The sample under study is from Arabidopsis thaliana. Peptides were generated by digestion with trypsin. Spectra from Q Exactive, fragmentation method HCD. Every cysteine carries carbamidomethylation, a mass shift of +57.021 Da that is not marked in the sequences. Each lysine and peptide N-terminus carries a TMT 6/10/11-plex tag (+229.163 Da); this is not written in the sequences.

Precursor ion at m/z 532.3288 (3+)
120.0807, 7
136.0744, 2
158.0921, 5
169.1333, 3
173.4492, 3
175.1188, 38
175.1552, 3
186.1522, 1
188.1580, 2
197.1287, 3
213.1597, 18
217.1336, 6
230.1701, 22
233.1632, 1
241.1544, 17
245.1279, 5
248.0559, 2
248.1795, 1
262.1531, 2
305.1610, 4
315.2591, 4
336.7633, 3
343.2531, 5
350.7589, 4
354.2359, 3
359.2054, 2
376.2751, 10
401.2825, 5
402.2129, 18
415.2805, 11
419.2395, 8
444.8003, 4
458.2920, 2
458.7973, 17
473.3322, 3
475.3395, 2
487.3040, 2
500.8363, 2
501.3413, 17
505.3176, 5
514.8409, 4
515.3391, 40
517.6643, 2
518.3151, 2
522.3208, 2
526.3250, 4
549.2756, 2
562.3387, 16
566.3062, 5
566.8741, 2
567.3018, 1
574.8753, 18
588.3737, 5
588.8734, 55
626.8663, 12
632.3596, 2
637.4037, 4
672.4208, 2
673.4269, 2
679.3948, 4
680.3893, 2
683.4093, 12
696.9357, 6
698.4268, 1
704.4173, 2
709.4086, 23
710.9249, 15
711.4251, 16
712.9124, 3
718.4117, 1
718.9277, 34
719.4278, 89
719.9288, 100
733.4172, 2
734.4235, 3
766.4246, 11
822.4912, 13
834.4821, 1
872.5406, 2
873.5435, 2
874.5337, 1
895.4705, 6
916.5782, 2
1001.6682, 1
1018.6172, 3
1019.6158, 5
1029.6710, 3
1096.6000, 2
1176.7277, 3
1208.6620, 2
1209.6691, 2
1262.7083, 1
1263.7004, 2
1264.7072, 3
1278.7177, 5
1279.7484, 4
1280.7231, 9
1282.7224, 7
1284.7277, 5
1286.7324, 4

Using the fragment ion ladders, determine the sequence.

The 3+ precursor at m/z 532.3288 corresponds to a neutral mass of 1593.965 Da.

y series, C-terminal residue first, counted from water plus a proton (19.018):
y1 175.1188: +156.1010 = R
y3 419.2395: +244.1207 = a gap that fits F + P, or L/I + M (order open)
y4 566.3062: +147.0667 = F
y5 679.3948: +113.0886 = L/I
y6 766.4246: +87.0298 = S
y7 895.4705: +129.0459 = E
Going from the last y ion to the whole peptide (MH+): 699.50 = a gap that fits K(+229.16) + L/I, after taking off the terminal +229.16 (order open)

We read the b series from the N-terminus, starting from a proton (1.007):
b1 343.2531: +342.2458 = L/I with the terminal +229.16
b(n) 916.5782: +573.3251 = an unresolved gap
b(n) 1029.6710: +113.0928 = L/I
b(n) 1176.7277: +147.0567 = F
MH+ less water exceeds the last b ion by 400.23, corresponding to an unresolved gap

Given the precursor mass, the b ion at 343.2531 and the y ion at 895.4705 break bonds that are 357.26 apart: K(+229.16)

These singly charged ions give only part of the sequence: LKESLF<244.1207>R. L stands for leucine or isoleucine, which have the same mass.

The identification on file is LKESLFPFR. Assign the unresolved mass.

Gap 244.1207 -> PF (244.121)
Peptide mass: 1593.965 Da (calculated).

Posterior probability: 99%
Ion assignments:
588.8734: b6++
515.3391: b5++
175.1188: y1
230.1701: tag ion
402.2129: y3-NH3
458.7973: b4++
626.8663: y8++
766.4246: y6
415.2805: b3++
419.2395: y3
120.0807: imm(F)
895.4705: y7
566.3062: y4
158.0921: y1-NH3
343.2531: b1
305.1610: y2-NH3
315.2591: a1
679.3948: y5
637.4037: b7++
350.7589: b2++
526.3250: parent-H2O+++
1029.6710: b5
1176.7277: b6
916.5782: b4
549.2756: y4-NH3